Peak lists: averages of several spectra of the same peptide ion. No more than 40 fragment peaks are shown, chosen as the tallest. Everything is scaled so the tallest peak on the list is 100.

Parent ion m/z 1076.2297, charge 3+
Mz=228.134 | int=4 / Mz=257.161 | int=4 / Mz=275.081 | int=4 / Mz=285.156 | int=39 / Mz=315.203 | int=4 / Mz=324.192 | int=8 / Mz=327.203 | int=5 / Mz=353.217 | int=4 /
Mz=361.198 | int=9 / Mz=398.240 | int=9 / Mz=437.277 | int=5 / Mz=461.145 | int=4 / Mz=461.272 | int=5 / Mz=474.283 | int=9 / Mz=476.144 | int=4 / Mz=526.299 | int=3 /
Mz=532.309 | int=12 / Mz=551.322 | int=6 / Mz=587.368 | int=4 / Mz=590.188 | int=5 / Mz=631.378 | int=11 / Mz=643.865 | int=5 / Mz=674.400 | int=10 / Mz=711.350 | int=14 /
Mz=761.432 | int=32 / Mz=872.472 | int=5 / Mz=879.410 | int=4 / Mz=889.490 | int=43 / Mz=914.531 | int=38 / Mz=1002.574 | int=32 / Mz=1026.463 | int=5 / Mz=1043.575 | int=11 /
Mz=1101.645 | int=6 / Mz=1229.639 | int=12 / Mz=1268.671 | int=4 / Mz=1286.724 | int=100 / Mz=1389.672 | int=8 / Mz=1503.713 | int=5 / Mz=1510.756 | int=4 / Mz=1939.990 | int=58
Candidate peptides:
1. (mmts)-VALRAM(ox)EAPLRQIVLNC(cam)GEEPSVVANTVK | 90%
Modified residues: methylthio (MMTS) blocking on the N-terminus, oxidation on M6 and carbamidomethylation on C17; Molecular formula: C137H236N40O43S3; Calculated monoisotopic mass: 3225.6672 Da; Source protein: Chaperonin GroEL (groEL, P0A6F5); Residues whose order the peaks leave open: V1-L15, G18-E19, P21-V23, N26-K29
Fragment assignments:
285.156 int. VAN
327.203 int. VLN
461.145 int. NC(cam)GE
461.272 y_4
476.144 int. C(cam)GEE
532.309 y_5
631.378 y_6
914.531 y_9
1043.575 y_10
1229.639 y_12
1389.672 y_13
1503.713 y_14
1939.990 y_18-NH3

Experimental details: Sample origin: Escherichia coli. Fragmentation | HCD.